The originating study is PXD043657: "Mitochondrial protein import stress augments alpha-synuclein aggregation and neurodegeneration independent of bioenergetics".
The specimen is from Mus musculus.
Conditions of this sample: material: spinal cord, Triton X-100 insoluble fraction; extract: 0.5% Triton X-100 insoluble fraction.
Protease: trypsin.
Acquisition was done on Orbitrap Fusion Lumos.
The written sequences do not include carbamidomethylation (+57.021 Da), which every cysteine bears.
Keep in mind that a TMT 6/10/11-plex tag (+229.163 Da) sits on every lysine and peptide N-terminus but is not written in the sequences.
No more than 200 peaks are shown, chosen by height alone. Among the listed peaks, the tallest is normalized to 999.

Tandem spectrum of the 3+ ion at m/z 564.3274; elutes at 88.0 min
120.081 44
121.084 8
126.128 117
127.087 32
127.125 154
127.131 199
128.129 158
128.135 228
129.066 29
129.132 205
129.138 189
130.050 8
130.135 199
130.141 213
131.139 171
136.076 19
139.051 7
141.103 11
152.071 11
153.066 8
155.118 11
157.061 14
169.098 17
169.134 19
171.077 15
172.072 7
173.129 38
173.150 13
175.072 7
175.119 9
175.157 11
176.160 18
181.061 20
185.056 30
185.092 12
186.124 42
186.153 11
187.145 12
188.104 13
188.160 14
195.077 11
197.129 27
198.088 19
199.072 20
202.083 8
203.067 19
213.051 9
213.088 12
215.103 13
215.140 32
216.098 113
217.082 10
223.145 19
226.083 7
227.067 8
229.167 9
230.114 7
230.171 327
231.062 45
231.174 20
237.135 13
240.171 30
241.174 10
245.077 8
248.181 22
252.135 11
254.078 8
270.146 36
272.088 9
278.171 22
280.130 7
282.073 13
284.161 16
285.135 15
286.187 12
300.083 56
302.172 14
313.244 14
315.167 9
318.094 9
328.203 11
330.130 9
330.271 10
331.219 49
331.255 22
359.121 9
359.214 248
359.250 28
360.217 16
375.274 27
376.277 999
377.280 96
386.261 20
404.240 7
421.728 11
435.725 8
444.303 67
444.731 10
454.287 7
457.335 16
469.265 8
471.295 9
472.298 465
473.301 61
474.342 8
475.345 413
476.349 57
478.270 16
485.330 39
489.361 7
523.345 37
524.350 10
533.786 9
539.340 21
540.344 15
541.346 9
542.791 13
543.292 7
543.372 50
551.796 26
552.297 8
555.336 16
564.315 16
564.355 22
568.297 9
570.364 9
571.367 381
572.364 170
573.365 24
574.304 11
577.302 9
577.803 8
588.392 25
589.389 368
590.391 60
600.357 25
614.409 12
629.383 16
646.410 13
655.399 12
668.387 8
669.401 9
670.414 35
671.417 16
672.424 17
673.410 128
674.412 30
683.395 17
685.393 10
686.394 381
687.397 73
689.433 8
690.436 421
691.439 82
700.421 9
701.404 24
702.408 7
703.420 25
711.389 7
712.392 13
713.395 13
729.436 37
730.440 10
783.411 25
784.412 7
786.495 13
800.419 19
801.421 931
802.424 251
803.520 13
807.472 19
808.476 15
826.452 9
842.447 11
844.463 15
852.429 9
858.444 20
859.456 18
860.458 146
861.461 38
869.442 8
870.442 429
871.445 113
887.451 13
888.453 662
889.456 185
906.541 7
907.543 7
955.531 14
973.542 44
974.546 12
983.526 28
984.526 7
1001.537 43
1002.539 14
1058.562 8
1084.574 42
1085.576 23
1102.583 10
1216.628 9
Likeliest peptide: ELVDDSITNVK, secure
PTMs: only the fixed ones | Molecular formula: C68[13C]8H129N15[15N]2O25 | Calculated mass: 1689.9555 Da | Share of listed intensity explained: 84% | Bonds covered: 10 of 10 | Measured neutral mass: 1689.960 Da | Residues the ladder does not order: none
Fragment assignments:
- tag reporter, 126.128
- tag reporter, 127.125
- tag reporter, 127.131
- tag reporter, 128.129
- tag reporter, 128.135
- tag reporter, 129.132
- tag reporter, 129.138
- tag reporter, 130.135
- tag reporter, 130.141
- tag reporter, 131.139
- internal DS-CO, 175.072
- internal DS-H2O, 185.056
- internal IT-CO, 187.145
- internal TN-CO, 188.104
- internal IT-H2O, 197.129
- internal TN-H2O, 198.088
- internal DS, 203.067
- internal VD, 215.103
- internal IT, 215.140
- internal TN, 216.098
- tag ion, 230.171
- internal DD, 231.062
- tag ion 13C, 231.174
- internal SIT-H2O, 284.161
- internal DDS-H2O, 300.083
- internal SIT, 302.172
- internal TNV, 315.167
- internal DDS, 318.094
- internal VDD, 330.130
- a1, 331.219
- b1, 359.214
- y1-NH3, 359.250
- b1 13C, 360.217
- y1, 376.277
- y1 13C, 377.280
- a2, 444.303
- b2-H2O, 454.287
- y2-H2O, 457.335
- b2, 472.298
- b2 13C, 473.301
- y2, 475.345
- y2 13C, 476.349
- a3, 543.372
- y8-H2O²⁺, 551.796
- y8-H2O²⁺ 13C, 552.297
- b3, 571.367
- y3, 589.389
- y3 13C, 590.391
- b4-H2O, 668.387
- y4-H2O, 672.424
- y4-NH3, 673.410
- y4-NH3 13C, 674.412
- b4, 686.394
- b4 13C, 687.397
- y4, 690.436
- y4 13C, 691.439
- b5-H2O, 783.411
- b5-H2O 13C, 784.412
- y5-NH3, 786.495
- b5, 801.421
- b5 13C, 802.424
- y5, 803.520
- a6, 860.458
- a6 13C, 861.461
- b6-H2O, 870.442
- b6-H2O 13C, 871.445
- b6, 888.453
- b6 13C, 889.456
- a7, 973.542
- a7 13C, 974.546
- b7-H2O, 983.526
- b7-H2O 13C, 984.526
- b7, 1001.537
- b7 13C, 1002.539
- b8-H2O, 1084.574
- b8-H2O 13C, 1085.576
- b8, 1102.583
- b9, 1216.628